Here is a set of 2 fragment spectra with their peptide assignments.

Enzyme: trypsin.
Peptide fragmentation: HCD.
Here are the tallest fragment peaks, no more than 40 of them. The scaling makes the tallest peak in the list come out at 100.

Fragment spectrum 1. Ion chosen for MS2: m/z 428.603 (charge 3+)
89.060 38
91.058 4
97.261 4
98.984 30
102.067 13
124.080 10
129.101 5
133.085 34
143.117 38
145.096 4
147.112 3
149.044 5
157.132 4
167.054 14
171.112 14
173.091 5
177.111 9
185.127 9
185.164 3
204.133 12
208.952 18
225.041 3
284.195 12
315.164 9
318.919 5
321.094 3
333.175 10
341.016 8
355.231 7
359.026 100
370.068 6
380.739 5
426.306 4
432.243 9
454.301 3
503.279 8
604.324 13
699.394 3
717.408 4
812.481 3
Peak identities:
y1: 147.112
y2: 204.133
y3: 333.175
y4: 432.243
y5: 503.279
y6: 604.324
y7: 717.408
b2: 171.112
b3: 284.195
b4: 355.231
b5: 454.301
y1-H2O: 129.101
y3-H2O: 315.164
y7-H2O: 699.394
y8-H2O: 812.481
a2: 143.117
a5: 426.306
Proposed sequence: GLLAVLLTAVEGK
Probability: 0.99
PTMs: none

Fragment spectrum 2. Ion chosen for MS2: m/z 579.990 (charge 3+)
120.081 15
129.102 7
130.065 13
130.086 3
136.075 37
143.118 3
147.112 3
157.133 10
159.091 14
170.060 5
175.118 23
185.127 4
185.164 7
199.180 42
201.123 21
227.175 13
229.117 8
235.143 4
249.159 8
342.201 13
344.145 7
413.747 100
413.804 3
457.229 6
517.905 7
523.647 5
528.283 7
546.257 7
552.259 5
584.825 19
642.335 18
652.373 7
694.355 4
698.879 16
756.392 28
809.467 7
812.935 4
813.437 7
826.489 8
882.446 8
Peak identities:
y1: 175.118
y7: 826.489
y7^2+: 413.747
y9^2+: 528.283
y10^2+: 584.825
y11^2+: 642.335
y12^2+: 698.879
y13^2+: 756.392
y14^2+: 812.935
b2: 227.175
b3: 342.201
y7-NH3: 809.467
a2: 199.180
int LA-CO: 157.133
int LA: 185.127
int LD-CO: 201.123
int LD: 229.117
int DID: 344.145
int LDID: 457.229
int PLAVRD: 652.373
y14^2+ iso1: 813.437
Proposed sequence: LLDIDLNDPLAVRDR
Probability: 0.99
PTMs: none